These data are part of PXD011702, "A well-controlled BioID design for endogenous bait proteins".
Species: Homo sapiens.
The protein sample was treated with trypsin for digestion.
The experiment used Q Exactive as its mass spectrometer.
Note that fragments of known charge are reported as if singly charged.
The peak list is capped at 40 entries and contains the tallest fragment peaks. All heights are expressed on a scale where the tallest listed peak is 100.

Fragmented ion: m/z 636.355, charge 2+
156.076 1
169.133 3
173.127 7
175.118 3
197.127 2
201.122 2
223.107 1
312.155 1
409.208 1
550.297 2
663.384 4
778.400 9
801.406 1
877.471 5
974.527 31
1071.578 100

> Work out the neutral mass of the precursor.
Subtract 1.00728 from the m/z and multiply the result by 2: 1270.695 Da.

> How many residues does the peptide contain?
Peptide length = 11 residues.

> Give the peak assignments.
{"y1": 175.118, "y4": 550.297, "y5": 663.384, "y6": 778.400, "y7": 877.471, "y8": 974.527, "y9": 1071.578, "b2": 201.122, "a2": 173.127, "VP-CO internal": 169.133, "VP internal": 197.127, "PVD internal": 312.155, "PPVD internal": 409.208}

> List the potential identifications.
TVPPVDIVFER
Reliability: near certain, 99%
Other candidates: none close

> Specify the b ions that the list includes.
b2.

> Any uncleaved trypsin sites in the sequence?
No missed cleavages.